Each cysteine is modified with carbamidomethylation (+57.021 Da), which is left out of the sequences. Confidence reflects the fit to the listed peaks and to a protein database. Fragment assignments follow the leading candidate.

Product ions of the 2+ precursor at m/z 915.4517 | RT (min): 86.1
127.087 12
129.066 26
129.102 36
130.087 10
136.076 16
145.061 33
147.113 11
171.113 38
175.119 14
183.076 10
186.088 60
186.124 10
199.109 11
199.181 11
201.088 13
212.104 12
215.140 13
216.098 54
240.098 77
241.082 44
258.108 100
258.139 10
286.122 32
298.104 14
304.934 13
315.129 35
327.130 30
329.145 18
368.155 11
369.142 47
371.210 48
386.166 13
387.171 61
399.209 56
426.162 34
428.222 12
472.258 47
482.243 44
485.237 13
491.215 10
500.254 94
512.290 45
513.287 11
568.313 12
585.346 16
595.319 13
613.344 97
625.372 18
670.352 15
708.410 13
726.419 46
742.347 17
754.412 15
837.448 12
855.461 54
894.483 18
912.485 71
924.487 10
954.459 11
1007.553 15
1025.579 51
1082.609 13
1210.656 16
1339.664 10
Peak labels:
| m/z | ion |
|---|---|
| 129.066 | int(AG) |
| 145.061 | y2-H2O |
| 171.113 | a2 |
| 183.076 | int(EA-H2O) |
| 186.088 | int(GQ) |
| 199.109 | b2 |
| 201.088 | int(EA) |
| 216.098 | y3-H2O |
| 240.098 | int(QE-H2O) |
| 258.108 | int(QE) |
| 286.122 | int(PMG) |
| 315.129 | int(GQE) |
| 329.145 | int(QEA) |
| 386.166 | int(QEQ) |
| 387.171 | b4 |
| 399.209 | int(PMGI) |
| 472.258 | a5 |
| 482.243 | b5-H2O |
| 491.215 | y5 |
| 500.254 | b5 |
| 512.290 | int(PMGII) |
| 585.346 | a6 |
| 595.319 | b6-H2O |
| 613.344 | b6 |
| 708.410 | b7-H2O |
| 726.419 | b7 |
| 837.448 | b8-H2O |
| 855.461 | b8 |
| 894.483 | b9-H2O |
| 912.485 | b9 |
| 1007.553 | b10-H2O |
| 1025.579 | b10 |
| 1082.609 | b11 |
| 1210.656 | b12 |
Top candidate: TPMGIILEGLGQEQEAGS
Match confidence: 0.99
Mass error: +0.6 ppm
Cleavages seen: 11 of 17
Protein match: PRA1 family protein (DPMN_117615, A0A9D4GLI1)
Location: 164-181
Taxon: Dreissena polymorpha
Measured neutral mass: 1828.889 Da

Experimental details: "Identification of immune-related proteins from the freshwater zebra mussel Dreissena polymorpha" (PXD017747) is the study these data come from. Taxonomy: Dreissena polymorpha. Protease used: trypsin. Recorded on Q Exactive HF.